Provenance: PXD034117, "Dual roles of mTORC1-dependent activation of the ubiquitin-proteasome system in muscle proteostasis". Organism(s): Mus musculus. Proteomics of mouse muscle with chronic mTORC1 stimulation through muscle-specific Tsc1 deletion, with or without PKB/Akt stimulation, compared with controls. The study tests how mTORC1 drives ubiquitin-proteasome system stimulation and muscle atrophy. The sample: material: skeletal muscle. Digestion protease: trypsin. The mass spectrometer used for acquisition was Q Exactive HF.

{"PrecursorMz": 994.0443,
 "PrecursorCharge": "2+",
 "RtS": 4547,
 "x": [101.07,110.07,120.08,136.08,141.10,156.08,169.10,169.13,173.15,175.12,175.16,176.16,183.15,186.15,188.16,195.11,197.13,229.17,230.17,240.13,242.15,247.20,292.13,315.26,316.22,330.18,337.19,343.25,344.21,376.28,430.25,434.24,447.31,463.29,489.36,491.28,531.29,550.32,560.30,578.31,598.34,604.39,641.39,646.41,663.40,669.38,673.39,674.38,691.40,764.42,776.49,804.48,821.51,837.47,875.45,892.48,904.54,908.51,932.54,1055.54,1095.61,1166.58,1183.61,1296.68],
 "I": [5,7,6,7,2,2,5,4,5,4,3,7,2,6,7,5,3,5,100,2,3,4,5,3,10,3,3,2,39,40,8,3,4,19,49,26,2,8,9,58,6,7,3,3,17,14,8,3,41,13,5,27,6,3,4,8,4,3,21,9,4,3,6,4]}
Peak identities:
| m/z | ion |
|---|---|
| 376.28 | y1 +K(tmt) |
| 489.36 | y2 +L |
| 604.39 | y3 +D |
| 764.42 | y4 +C(cam) |
| 892.48 | y5 +Q |
| 1055.54 | y6 +Y |
| 1183.61 | y7 +Q |
| 1296.68 | y8 +L |
| 344.21 | b1 +(tmt)-N |
| 491.28 | b2 +F |
| 578.31 | b3 +S |
| 691.40 | b4 +L |
| 804.48 | b5 +L |
| 932.54 | b6 +Q |
| 1095.61 | b7 +Y |
| 875.45 | y5-NH3 |
| 1166.58 | y7-NH3 |
| 560.30 | b3-H2O |
| 673.39 | b4-H2O |
| 674.38 | b4-NH3 |
| 316.22 | a1 |
| 463.29 | a2 |
| 550.32 | a3 |
| 663.40 | a4 |
| 776.49 | a5 |
| 904.54 | a6 |
| 242.15 | internal LQ |
| 292.13 | internal QY |
| 101.07 | imm Q |
| 120.08 | imm F |
| 136.08 | imm Y |
| 230.17 | intact tag |
Putative peptide: (tmt)-NFSLLQYQC(cam)DLK(tmt) (0.99)
Mods: a TMT 6/10/11-plex tag on the N-terminus, carbamidomethylation on C9 and a TMT 6/10/11-plex tag on K12
Theoretical neutral mass: 1986.0650 Da
Precursor mass error: +4.5 ppm
Share of listed intensity explained: 80%
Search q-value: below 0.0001
Protein match: Nebulin (Neb, A0A571BF58)
Position in protein: 6872-6883
Protein's organism: Mus musculus
Residues whose order the peaks leave open: none